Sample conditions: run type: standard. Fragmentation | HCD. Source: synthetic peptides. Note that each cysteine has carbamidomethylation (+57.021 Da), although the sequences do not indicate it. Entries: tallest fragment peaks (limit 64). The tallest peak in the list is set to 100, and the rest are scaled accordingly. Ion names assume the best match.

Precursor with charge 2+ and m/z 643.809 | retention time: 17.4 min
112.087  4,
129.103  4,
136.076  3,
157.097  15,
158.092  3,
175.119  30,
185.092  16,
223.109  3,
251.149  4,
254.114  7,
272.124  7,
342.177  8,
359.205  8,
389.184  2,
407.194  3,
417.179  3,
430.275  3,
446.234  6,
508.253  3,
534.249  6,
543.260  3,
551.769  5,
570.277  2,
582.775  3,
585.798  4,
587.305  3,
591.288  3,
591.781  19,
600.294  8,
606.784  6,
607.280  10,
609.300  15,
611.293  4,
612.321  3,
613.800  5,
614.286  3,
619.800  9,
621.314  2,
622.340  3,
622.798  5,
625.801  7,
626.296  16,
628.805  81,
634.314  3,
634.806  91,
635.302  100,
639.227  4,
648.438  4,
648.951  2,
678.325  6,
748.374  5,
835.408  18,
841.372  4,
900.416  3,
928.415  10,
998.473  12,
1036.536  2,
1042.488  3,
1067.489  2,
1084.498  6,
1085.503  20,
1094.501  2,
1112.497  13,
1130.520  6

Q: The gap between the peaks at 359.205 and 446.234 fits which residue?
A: The spacing comes out at 87.029. That corresponds to serine (S), residue mass 87.032.

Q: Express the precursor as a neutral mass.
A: The value is 1285.603 Da, the product of (m/z − 1.00728) and 2.

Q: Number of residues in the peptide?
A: It contains 11 residues.

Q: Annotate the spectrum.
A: 175.119: y1, 359.205: y3, 446.234: y4, 609.300: y5, 508.253: y8 2+, 551.769: y9 2+, 600.294: y10 2+, 185.092: b2, 272.124: b3, 678.325: b6, 928.415: b8, 1112.497: b10, 158.092: y1-NH3, 342.177: y3-NH3, 591.288: y5-H2O, 748.374: y6-NH3, 835.408: y7-NH3, 998.473: y8-NH3, 1085.503: y9-NH3, 543.260: y9-NH3 2+, 591.781: y10-NH3 2+, 254.114: b3-H2O, 417.179: b4-H2O, 1094.501: b10-H2O, 157.097: a2, 900.416: a8, 634.806: precursor-H2O 2+, 635.302: precursor-NH3 2+, 112.087: imm. R-NH3, 136.076: imm. Y

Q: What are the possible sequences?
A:
  SPSYSRYSPSR (confidence 99%)

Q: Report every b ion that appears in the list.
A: b2, b3, b6, b8 and b10.